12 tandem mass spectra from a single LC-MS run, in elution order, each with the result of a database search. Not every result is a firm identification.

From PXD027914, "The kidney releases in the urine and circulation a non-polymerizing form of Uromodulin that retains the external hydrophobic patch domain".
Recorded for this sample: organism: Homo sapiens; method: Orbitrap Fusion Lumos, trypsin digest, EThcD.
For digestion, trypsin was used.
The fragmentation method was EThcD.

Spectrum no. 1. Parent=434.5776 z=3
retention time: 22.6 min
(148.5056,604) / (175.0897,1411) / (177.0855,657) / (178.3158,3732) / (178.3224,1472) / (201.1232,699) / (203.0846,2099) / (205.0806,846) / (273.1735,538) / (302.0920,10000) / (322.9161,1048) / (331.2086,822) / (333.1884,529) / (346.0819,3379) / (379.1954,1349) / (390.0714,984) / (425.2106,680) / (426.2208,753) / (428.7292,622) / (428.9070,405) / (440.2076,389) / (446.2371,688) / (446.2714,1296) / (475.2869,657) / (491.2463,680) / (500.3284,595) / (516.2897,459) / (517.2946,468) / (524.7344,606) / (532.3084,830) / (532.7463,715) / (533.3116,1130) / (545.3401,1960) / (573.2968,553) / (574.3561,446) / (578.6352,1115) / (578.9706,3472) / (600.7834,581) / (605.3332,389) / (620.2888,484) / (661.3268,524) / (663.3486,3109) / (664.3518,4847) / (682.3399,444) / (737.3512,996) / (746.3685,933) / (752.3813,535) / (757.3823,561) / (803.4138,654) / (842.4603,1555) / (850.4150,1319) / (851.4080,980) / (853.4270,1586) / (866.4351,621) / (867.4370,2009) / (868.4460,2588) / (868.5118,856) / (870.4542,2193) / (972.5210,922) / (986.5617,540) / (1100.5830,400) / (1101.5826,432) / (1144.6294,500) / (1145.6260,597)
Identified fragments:
333.1884  y3
446.2714  y4
545.3401  y5
273.1735  y5^2+
972.5210  z9
1100.5830  z10
757.3823  b7
379.1954  b7^2+
428.7292  b8^2+
331.2086  c3
446.2371  c4
661.3268  c6
986.5617  c9
1144.6294  c11
1101.5826  z10+H
1145.6260  c11 iso1
Peptide call: KGQDNTLVISAR
Confidence: high, 90%

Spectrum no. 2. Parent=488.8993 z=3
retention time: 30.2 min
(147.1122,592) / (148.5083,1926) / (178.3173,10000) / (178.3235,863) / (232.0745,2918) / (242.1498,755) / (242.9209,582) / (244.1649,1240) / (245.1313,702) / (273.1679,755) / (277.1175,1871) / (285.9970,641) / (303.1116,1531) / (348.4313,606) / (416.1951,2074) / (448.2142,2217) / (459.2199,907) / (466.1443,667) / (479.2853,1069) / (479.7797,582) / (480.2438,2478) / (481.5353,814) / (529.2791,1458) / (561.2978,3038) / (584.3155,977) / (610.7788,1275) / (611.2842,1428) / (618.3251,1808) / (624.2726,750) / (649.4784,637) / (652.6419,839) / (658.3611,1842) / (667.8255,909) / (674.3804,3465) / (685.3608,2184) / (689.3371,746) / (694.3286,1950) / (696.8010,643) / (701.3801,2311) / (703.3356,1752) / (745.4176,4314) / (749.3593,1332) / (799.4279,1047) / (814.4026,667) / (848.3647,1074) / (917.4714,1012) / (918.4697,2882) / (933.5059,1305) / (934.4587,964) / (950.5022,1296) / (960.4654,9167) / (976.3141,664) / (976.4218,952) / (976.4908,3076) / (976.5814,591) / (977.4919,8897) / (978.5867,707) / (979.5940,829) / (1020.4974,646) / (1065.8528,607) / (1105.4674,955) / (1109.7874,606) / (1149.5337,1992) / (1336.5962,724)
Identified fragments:
147.1122  y1
749.3593  y6
610.7788  y10^2+
848.3647  z7
976.4218  z8
1105.4674  z9
245.1313  b2
624.2726  b10^2+
618.3251  c5
1020.4974  c8
1149.5337  c9
611.2842  y10^2+ iso1
Peptide call: MLVEQDRMEDAK
Confidence: high, 90%
Probable co-eluting peptide: AC(+57.02)ALLTDGR, 2+, precursor 488.75. Ions: b2 232.0745, b3 303.1116, b4 416.1951, y4 448.2142, b5 529.2791, y5 561.2978, y6 674.3804, y7 745.4176

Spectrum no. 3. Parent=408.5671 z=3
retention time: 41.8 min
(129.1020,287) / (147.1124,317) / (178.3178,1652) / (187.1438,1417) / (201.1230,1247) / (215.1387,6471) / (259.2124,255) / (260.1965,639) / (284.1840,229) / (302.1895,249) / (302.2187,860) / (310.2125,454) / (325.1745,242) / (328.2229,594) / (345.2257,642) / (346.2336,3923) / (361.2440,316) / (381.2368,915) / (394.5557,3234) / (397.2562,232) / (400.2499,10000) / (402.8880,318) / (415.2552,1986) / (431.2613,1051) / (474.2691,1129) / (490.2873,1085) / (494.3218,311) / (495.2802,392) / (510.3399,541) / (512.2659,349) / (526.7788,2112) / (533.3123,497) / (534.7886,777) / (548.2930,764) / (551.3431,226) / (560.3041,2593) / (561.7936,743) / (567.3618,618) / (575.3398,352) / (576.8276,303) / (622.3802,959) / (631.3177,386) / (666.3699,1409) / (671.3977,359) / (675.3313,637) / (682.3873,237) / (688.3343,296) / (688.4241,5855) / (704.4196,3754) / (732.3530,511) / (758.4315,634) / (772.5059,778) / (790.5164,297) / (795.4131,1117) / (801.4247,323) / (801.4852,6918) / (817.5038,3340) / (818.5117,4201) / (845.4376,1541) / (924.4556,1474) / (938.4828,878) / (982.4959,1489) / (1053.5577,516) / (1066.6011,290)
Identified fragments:
533.3123  y11^2+
576.8276  y12^2+
1066.6011  c12
402.8880  precursor-NH3^3+
Peptide call: ASGGHGLGLSIVR
Confidence: low, 55%

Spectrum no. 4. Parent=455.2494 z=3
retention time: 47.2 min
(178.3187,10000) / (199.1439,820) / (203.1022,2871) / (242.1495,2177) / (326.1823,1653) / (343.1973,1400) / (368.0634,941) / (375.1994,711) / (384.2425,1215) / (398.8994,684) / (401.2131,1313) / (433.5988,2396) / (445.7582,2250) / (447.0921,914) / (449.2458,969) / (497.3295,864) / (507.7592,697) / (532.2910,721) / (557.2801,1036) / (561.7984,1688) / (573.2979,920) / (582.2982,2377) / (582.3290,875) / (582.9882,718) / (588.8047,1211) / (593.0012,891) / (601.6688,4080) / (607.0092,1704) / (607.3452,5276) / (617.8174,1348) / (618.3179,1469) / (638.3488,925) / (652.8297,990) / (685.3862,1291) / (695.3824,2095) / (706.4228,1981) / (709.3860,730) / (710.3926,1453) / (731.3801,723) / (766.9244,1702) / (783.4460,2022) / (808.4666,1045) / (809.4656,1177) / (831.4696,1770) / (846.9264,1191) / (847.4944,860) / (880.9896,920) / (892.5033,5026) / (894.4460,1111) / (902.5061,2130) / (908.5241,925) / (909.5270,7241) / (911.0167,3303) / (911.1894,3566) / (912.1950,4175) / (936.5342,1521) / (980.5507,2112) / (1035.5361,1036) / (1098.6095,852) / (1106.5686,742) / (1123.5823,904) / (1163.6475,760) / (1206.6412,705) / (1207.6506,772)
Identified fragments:
401.2131  y3
573.2979  y5
561.7984  y10^2+
557.2801  z5
783.4460  z7
1035.5361  z9
1106.5686  z10
617.8174  z11^2+
242.1495  b2
582.2982  c5
695.3824  c6
808.4666  c7
980.5507  c9
1206.6412  c11
449.2458  precursor-H2O^3+
618.3179  z11^2+ iso1
1207.6506  c11 iso1
Peptide call: LQADHLLTAEPR
Confidence: very high, 99%

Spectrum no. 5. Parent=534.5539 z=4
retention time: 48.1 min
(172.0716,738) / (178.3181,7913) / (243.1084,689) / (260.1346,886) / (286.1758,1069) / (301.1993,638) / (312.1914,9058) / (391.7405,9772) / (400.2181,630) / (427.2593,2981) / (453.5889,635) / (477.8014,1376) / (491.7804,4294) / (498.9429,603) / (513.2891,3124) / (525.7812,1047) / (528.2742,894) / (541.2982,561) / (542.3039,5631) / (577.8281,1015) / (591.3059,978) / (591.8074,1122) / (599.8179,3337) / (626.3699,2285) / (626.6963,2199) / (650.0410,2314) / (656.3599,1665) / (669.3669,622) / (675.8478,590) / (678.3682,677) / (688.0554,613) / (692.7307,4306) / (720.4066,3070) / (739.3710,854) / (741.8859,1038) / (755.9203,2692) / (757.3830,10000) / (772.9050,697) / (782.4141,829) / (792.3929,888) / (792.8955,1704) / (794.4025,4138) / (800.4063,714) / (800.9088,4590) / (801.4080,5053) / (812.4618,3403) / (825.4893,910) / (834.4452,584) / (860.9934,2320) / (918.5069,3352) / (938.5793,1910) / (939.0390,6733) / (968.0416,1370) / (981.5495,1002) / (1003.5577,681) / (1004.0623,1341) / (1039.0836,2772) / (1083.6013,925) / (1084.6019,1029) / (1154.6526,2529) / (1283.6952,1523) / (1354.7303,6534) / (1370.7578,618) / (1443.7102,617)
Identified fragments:
477.8014  y9^2+
1370.7578  y13
301.1993  z3
825.4893  z8
938.5793  z9
1154.6526  z11
577.8281  z11^2+
1283.6952  z12
1354.7303  z13
755.9203  z14^2+
812.4618  z15^2+
939.0390  z17^2+
650.0410  z18^3+
688.0554  z19^3+
172.0716  b2
243.1084  b3
591.3059  b11^2+
260.1346  c3
513.2891  c5
626.3699  c6
391.7405  c7^2+
427.2593  c8^2+
491.7804  c9^2+
1083.6013  c10
542.3039  c10^2+
599.8179  c11^2+
400.2181  c11^3+
656.3599  c12^2+
720.4066  c13^2+
860.9934  c16^2+
918.5069  c17^2+
968.0416  c18^2+
1003.5577  c19^2+
981.5495  c9-H
591.8074  b11^2+ iso1
1004.0623  c19^2+ iso1
1084.6019  c10 iso1
Peptide call: GNARPIRAETDLKLPADVAK
Confidence: very high, 99%

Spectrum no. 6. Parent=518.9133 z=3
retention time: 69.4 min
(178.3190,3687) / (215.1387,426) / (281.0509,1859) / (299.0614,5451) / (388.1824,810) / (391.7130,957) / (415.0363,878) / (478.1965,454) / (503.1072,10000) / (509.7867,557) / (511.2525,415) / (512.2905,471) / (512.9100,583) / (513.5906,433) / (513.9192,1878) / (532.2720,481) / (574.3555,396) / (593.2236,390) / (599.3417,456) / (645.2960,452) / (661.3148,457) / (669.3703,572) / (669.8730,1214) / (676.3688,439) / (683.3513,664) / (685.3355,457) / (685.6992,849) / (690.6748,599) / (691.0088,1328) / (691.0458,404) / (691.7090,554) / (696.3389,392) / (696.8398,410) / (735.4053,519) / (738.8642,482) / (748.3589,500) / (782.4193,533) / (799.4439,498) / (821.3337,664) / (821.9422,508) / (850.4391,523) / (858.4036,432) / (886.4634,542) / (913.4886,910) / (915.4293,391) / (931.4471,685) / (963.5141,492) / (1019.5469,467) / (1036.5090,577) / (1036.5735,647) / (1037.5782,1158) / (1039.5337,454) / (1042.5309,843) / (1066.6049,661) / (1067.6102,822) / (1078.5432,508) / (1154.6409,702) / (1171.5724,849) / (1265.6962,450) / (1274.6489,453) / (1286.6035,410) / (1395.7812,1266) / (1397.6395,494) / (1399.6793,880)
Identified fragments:
735.4053  z5
850.4391  z6
963.5141  z7
1078.5432  z8
696.3389  z11^2+
478.1965  c4
593.2236  c5
821.3337  c7
1397.6395  c11
512.9100  precursor-H2O^3+
696.8398  z11^2+ iso1
Peptide call: M(+15.99)SPEDLDKWYVR
Confidence: high, 90%

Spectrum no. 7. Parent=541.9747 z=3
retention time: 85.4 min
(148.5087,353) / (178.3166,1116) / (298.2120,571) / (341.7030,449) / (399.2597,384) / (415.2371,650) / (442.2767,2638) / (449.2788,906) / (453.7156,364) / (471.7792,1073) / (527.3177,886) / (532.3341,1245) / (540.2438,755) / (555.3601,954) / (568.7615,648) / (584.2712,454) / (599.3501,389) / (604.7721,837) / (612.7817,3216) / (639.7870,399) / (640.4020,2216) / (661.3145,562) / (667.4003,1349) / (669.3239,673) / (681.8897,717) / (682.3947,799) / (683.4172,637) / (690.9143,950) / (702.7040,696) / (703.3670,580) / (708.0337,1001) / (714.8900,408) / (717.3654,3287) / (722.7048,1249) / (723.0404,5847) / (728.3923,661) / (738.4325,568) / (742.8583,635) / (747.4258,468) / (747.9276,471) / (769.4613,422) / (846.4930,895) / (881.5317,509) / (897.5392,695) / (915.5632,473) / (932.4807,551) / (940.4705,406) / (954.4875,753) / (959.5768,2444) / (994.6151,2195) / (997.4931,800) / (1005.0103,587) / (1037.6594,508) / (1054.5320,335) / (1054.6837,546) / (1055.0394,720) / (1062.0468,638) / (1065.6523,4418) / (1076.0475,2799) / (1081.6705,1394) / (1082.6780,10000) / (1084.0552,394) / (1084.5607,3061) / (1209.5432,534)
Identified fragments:
690.9143  y12^2+
747.4258  z13^2+
599.3501  c5
728.3923  c6
681.8897  c12^2+
738.4325  c13^2+
682.3947  y12-NH3^2+
747.9276  z13^2+ iso1
Peptide call: NEPLKEQAPPLKLF
Confidence: high, 90%

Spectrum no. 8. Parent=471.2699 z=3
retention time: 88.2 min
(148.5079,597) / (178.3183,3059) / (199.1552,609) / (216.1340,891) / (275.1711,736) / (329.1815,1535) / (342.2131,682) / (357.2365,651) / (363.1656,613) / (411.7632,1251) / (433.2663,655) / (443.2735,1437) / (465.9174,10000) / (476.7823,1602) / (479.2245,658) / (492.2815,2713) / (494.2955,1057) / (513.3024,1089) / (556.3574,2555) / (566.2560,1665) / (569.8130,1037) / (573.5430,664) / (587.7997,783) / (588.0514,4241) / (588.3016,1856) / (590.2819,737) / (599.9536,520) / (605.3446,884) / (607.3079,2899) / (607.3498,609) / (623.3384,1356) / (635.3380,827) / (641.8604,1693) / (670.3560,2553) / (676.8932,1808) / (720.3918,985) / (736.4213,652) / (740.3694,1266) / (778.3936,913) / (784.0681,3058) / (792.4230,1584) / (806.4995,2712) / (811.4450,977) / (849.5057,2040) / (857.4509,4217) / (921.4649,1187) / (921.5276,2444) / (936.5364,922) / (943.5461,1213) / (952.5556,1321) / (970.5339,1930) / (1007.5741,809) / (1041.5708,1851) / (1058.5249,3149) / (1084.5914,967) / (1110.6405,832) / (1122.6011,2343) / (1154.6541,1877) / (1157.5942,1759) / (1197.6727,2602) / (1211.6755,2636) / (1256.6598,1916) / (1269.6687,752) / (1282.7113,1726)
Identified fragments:
275.1711  y3
411.7632  y8^2+
607.3498  y11^2+
443.2735  z5
556.3574  z6
806.4995  z8
921.5276  z9
1084.5914  z10
1197.6727  z11
590.2819  b5
216.1340  c2
492.2815  c4
607.3079  c5
720.3918  c6
857.4509  c7
970.5339  c8
1041.5708  c9
1154.6541  c10
1211.6755  c11
1282.7113  c12
641.8604  c12^2+
Peptide call: TPLYDLHLALGAK
Confidence: very high, 99%

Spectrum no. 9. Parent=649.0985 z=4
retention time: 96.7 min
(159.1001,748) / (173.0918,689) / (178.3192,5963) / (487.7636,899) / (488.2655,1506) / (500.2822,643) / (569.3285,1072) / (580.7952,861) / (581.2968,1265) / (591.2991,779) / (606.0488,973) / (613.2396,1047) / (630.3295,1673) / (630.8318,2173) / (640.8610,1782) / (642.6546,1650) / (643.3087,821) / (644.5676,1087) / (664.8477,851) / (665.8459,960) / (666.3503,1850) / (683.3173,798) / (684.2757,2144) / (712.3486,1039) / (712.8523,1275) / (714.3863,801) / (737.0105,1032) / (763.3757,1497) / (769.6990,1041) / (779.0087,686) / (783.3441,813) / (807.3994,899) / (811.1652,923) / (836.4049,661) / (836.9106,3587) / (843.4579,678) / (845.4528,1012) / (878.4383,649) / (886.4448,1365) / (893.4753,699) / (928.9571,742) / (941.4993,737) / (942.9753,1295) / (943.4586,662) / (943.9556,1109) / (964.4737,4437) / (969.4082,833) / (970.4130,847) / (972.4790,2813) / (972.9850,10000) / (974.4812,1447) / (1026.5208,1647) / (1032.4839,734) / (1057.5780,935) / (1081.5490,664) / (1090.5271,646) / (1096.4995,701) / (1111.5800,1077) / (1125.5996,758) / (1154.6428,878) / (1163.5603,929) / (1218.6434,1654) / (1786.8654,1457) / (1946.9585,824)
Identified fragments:
159.1001  z1
569.3285  z10^2+
1125.5996  z22^2+
714.3863  c8
893.4753  c19^2+
1026.5208  c21^2+
1111.5800  c23^2+
1218.6434  c25^2+
Peptide call: GAAQGQALDASNVAVSSLKEHLGTLR
Confidence: high, 90%

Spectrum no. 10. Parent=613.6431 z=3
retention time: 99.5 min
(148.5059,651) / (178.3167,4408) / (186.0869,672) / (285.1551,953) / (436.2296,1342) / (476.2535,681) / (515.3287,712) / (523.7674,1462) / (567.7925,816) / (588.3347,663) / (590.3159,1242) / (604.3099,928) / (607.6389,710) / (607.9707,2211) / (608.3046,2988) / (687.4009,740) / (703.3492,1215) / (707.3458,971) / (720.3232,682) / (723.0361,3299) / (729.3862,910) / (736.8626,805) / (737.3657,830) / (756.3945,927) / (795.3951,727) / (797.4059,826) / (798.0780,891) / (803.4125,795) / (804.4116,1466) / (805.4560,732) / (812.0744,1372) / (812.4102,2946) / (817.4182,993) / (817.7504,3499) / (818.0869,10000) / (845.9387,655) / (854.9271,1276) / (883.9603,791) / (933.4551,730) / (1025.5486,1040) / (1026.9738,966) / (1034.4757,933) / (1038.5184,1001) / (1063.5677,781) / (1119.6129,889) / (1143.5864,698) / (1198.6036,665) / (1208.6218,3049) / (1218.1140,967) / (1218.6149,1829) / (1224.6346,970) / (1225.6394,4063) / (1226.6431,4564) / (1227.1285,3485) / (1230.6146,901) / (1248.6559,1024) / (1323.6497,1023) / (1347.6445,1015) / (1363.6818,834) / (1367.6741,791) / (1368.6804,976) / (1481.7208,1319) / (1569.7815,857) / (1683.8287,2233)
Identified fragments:
588.3347  y5
687.4009  y6
736.8626  y14^2+
1198.6036  z11
1367.6741  c14
1481.7208  c15
607.6389  precursor-H2O^3+
607.9707  precursor-NH3^3+
608.3046  precursor-NH3^3+ iso1
737.3657  y14^2+ iso1
1368.6804  c14 iso1
Peptide call: (-17.03)-QIAANSGDEPSVVVNEVK
Confidence: high, 90%

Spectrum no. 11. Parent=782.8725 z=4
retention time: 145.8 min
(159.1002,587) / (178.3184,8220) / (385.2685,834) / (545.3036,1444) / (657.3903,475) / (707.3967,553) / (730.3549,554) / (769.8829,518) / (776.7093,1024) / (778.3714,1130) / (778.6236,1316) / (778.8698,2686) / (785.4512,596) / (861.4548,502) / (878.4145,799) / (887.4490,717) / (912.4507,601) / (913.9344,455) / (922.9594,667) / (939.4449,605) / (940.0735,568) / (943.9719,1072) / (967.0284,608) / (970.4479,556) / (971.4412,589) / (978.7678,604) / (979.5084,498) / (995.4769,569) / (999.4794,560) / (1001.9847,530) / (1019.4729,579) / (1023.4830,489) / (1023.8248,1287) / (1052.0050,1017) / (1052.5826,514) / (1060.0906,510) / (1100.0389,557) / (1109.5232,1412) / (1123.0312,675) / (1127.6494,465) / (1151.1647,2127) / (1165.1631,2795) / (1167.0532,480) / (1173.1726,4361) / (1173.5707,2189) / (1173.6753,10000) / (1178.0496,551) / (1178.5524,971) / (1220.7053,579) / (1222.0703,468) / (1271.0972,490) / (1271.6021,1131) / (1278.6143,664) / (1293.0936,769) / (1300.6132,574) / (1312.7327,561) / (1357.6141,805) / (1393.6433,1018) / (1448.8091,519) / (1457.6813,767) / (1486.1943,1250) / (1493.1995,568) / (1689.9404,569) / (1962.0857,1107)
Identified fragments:
159.1002  z1
912.4507  z8
878.4145  z15^2+
1123.0312  z19^2+
1293.0936  z22^2+
995.4769  z26^3+
545.3036  c5
999.4794  c9
943.9719  c16^2+
1052.0050  c18^2+
1109.5232  c19^2+
1178.0496  c20^2+
1486.1943  c26^2+
778.3714  precursor-H2O^4+
778.6236  precursor-NH3^4+
778.8698  precursor-NH3^4+ iso1
1178.5524  c20^2+ iso1
Peptide call: QALSQDPQNFIDEIRNDTDHMIDASVR
Confidence: high, 85%

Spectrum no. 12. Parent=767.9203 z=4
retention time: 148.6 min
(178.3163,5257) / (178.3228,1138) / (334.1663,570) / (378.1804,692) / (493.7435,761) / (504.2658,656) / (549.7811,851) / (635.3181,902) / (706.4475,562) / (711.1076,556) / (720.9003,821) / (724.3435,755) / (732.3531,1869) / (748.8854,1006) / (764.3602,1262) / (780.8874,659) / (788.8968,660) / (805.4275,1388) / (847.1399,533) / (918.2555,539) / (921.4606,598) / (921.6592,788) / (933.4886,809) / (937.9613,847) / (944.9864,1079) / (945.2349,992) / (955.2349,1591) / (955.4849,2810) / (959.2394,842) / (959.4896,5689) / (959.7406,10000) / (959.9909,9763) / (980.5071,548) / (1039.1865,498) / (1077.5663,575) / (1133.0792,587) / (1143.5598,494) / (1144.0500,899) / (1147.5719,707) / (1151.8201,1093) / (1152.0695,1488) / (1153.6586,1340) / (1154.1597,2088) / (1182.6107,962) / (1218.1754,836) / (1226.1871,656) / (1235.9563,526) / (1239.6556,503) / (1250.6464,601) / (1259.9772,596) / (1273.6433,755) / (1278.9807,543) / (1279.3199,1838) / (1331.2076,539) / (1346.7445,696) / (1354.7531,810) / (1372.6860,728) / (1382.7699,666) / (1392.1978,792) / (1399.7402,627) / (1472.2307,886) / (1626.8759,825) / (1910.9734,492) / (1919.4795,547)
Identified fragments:
1226.1871  y24^2+
1354.7531  y27^2+
706.4475  z6
1153.6586  z23^2+
1218.1754  z24^2+
1346.7445  z27^2+
378.1804  c4
635.3181  c7
764.3602  c8
1133.0792  c24^2+
1182.6107  c25^2+
1331.2076  c28^2+
1399.7402  c29^2+
933.4886  c29^3+
1154.1597  z23^2+ iso1
Peptide call: AAM(+15.99)AAVSEAGSGVVLLLGHPLDGDVLLAHIR
Confidence: low, 60%